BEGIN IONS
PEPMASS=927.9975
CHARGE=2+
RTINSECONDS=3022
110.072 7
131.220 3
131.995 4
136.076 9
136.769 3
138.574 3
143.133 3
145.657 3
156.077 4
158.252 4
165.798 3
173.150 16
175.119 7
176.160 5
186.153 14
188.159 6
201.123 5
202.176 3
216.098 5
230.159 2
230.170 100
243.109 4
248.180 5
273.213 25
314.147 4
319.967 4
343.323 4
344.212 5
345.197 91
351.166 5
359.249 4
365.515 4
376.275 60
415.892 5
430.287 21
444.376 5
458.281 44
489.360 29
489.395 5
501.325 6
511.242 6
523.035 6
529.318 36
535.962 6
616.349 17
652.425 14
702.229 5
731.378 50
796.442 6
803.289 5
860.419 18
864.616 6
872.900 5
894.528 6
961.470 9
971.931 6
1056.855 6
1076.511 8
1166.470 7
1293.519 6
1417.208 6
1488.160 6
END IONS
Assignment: [TMT6plex]-DLASDETNQYLK[TMT6plex], probability 99%
Modifications: a TMT 6/10/11-plex tag on the N-terminus and a TMT 6/10/11-plex tag on K12; Elemental formula: C75[13C]8H133N17[15N]2O28; Cleavages seen: 10 of 11; Protein: Lysine--tRNA ligase (KIW84_014071, A0A9D5GYN3); Protein positions: 431-442; Observed mass: 1853.980 Da
Peak annotations: 376.28 is y(1), 489.36 is y(2), 652.43 is y(3), 894.53 is y(5), 345.20 is b(1), 458.28 is b(2), 529.32 is b(3), 616.35 is b(4), 731.38 is b(5), 860.42 is b(6), 961.47 is b(7), 359.25 is y(1)-NH3, 430.29 is a(2), 501.33 is a(3), 216.10 is internal-TN, 243.11 is internal-NQ, 136.08 is Y immonium, 230.17 is tag ion

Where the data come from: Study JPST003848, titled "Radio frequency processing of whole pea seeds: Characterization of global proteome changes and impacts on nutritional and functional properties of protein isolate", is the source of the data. Sampled organism(s): Lathyrus oleraceus subsp. oleraceus. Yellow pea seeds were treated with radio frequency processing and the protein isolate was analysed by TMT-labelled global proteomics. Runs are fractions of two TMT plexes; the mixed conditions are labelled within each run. Proteolysis was carried out with trypsin. Instrument and fragmentation method: Q Exactive, HCD.